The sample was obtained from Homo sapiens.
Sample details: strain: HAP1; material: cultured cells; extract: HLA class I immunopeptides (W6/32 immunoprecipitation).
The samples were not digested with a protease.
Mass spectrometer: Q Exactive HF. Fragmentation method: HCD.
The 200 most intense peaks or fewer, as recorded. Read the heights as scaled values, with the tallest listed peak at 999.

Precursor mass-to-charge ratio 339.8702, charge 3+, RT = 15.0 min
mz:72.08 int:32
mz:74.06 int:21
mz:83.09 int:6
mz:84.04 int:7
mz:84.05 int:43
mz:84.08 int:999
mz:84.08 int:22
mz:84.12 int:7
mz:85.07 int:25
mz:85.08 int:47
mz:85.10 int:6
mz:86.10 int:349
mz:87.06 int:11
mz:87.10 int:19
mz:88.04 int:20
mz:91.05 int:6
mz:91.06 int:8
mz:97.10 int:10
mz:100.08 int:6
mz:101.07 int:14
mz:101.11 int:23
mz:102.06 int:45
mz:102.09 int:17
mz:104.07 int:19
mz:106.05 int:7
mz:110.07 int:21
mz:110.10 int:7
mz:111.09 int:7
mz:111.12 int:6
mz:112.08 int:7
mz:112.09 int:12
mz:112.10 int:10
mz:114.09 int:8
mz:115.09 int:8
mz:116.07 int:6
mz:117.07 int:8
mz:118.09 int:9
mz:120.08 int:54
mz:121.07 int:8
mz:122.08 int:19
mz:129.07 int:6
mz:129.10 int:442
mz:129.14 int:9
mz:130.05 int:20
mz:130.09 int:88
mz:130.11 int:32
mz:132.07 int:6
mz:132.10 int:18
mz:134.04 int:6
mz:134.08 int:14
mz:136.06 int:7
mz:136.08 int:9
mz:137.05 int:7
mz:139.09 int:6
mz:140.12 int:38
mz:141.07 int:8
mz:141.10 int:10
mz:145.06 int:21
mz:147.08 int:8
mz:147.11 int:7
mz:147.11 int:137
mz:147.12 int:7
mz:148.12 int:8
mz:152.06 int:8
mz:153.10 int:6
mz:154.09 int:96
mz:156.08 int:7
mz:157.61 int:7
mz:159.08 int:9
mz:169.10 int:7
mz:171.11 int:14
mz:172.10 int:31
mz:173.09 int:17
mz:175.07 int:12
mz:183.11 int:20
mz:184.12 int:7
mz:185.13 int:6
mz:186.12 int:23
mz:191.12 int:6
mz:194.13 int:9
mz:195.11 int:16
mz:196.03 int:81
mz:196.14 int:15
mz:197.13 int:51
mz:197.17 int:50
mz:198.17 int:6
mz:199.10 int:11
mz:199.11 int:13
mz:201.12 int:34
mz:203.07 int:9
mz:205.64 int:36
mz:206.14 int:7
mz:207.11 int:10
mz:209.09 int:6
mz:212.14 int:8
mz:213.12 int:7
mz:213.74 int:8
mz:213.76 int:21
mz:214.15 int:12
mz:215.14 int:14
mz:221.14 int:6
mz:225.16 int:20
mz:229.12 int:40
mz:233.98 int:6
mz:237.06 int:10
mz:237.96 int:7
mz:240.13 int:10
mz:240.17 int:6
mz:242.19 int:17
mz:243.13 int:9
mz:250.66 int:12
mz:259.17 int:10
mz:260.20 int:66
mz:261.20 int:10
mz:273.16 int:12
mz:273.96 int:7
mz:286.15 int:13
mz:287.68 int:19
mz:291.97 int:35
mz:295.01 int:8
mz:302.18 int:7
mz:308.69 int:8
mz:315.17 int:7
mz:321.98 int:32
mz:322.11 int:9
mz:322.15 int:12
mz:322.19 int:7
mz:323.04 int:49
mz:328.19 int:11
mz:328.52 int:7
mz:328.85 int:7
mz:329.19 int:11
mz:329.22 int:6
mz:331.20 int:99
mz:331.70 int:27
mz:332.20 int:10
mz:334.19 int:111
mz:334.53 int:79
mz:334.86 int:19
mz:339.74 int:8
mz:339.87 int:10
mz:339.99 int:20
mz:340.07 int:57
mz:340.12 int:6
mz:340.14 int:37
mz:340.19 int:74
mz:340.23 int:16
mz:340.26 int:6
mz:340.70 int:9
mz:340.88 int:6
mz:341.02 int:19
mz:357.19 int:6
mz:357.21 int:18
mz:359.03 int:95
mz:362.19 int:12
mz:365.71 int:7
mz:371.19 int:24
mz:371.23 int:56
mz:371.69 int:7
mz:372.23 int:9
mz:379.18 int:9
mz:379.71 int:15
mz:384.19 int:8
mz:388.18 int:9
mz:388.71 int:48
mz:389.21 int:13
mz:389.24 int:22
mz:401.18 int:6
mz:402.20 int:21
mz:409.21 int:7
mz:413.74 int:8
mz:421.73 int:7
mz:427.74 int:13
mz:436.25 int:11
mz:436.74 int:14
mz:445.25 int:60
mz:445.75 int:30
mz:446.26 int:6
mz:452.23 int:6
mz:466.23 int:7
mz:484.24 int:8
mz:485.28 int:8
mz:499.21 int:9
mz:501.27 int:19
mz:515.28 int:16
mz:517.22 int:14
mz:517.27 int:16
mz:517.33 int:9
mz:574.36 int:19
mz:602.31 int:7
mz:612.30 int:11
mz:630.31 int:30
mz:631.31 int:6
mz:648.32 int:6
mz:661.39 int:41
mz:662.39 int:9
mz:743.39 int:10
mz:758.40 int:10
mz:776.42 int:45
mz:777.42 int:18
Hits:
1) KLDSGKELK - confident
Elemental formula: C44H80N12O15
Monoisotopic mass: 1016.5866 Da
Error: +2.1 ppm
Intensity explained: 59%
Peak identities: 74.06 [y(1)++] | 84.05 [imm E-H2O] | 84.08 [imm K-NH3] | 86.10 [imm L/I] | 87.10 [imm L/I isotope] | 88.04 [imm D] | 101.11 [a(1)+] | 102.06 [imm E] | 129.10 [y(1)-H2O+] | 130.09 [y(1)-NH3+] | 147.11 [y(1)+] | 148.12 [y(1)+ isotope] | 225.16 [b(2)-NH3+] | 242.19 [b(2)+] | 250.66 [y(4)-NH3++] | 259.17 [y(4)++] | 260.20 [y(2)+] | 261.20 [y(2)+ isotope] | 273.16 [int(SGK)] | 287.68 [y(5)++] | 315.17 [int(GKE)] | 322.19 [y(6)-H2O++] | 329.22 [a(3)+] | 331.20 [y(6)++] | 331.70 [y(6)++ isotope] | 332.20 [y(6)++ 2nd isotope] | 334.19 [precursor-NH3+++] | 334.53 [precursor-NH3+++ isotope] | 334.86 [precursor-NH3+++ 2nd isotope] | 339.87 [precursor+++] | 357.21 [b(3)+] | 371.19 [b(7)-NH3++] | 371.23 [y(3)-H2O+] | 371.69 [b(7)-NH3++ isotope] | 372.23 [y(3)-H2O+ isotope] | 379.71 [b(7)++] | 388.18 [int(DSGK)] | 388.71 [y(7)++] | 389.21 [y(7)++ isotope] | 389.24 [y(3)+] | 402.20 [int(SGKE)] | 427.74 [b(8)-NH3++] | 436.25 [b(8)++] | 436.74 [y(8)-NH3++] | 445.25 [y(8)++] | 445.75 [y(8)++ isotope] | 446.26 [y(8)++ 2nd isotope] | 484.24 [b(5)-NH3+] | 501.27 [b(5)+] | 517.33 [y(4)+] | 574.36 [y(5)+] | 661.39 [y(6)+] | 662.39 [y(6)+ isotope] | 758.40 [b(7)+] | 776.42 [y(7)+] | 777.42 [y(7)+ isotope]